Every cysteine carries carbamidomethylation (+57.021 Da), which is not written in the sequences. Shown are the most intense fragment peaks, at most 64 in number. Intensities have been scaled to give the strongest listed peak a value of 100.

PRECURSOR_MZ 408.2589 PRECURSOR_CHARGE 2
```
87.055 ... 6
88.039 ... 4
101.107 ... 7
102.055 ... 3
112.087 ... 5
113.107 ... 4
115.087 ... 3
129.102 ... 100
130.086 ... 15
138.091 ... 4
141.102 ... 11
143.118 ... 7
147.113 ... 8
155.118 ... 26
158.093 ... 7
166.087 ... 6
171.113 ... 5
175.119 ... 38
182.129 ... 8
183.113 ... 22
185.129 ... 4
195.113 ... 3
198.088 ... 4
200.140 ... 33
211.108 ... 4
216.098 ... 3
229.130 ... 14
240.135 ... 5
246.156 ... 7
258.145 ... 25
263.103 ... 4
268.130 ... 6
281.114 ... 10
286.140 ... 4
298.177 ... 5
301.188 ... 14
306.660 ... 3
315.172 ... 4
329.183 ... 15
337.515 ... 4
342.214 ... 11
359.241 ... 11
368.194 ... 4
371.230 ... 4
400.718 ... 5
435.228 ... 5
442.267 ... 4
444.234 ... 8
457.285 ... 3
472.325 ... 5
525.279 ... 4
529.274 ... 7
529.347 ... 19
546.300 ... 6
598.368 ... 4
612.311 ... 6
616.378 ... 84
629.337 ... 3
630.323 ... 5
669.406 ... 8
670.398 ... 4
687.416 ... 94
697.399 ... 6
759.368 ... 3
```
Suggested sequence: KASGIIAR
Confidence: 0.99
Chemical formula: C35H66N12O10
Calculated mass: 814.5025 Da
Cleavages seen: 7 of 7
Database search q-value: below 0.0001
From protein: ATP synthase subunit alpha (atpA, Q8RGE0)
Location: 132-139
Precursor neutral mass: 814.503 Da
Peak identities: y_7 687.416 | y_6 616.378 | y_1 175.119 | b_2 200.140 | int(SGI) 258.145 | b_2-NH3 183.113 | y_5 529.347 | int(ASGI) 329.183 | y_2-NH3 229.130 | y_3 359.241 | y_3-NH3 342.214 | y_7-H2O 669.406 | b_2-H2O 182.129 | y_2 246.156 | a_1 101.107 | y_1-NH3 158.093 | int(GI-CO) 143.118 | int(SGI-H2O) 240.135 | imm. R-NH3 112.087 | int(GI) 171.113 | y_4 472.325 | int(SGII) 371.230 | int(IA) 185.129 | int(ASG-H2O) 198.088 | y_6-H2O 598.368 | int(ASG) 216.098

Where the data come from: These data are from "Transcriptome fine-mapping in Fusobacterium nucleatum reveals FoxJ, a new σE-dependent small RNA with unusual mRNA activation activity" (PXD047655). The sample comes from Fusobacterium nucleatum subsp. nucleatum ATCC 23726. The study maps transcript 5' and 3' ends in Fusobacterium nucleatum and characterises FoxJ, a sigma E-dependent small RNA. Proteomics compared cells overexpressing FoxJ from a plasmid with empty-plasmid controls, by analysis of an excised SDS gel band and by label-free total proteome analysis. Sample conditions: strain: ATCC 23726; material: cells; genome: NZ_CP028109.1. Digestion enzyme: trypsin. Precursors were fragmented using HCD; instrument: Orbitrap Fusion.